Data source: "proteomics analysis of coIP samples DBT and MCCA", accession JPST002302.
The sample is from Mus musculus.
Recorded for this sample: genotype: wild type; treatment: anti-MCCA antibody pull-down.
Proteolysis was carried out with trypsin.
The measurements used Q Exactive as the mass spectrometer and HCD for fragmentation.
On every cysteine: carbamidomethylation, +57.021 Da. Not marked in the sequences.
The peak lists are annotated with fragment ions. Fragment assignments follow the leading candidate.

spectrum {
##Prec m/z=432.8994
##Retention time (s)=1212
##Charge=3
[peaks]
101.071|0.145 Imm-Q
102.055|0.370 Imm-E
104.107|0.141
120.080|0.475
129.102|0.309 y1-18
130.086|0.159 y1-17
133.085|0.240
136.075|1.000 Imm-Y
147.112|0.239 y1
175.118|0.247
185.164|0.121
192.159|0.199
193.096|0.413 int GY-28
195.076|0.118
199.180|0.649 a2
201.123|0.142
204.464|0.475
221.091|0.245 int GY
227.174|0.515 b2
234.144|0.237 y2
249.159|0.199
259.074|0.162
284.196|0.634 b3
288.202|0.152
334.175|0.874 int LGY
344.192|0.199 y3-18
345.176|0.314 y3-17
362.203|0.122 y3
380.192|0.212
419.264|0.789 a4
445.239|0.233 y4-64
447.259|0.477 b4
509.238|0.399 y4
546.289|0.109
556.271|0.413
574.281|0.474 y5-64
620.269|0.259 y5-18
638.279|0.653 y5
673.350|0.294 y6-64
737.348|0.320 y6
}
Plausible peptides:
- ILGYIVEM[+15.9949]QSK | 99%
Modified residues: oxidation on M8; Molecular formula: C58H97N13O18S; Share of listed intensity explained: 75%; From protein: Titin (Ttn, A2ASS6); Organism: Mus musculus; Precursor neutral mass: 1295.676 Da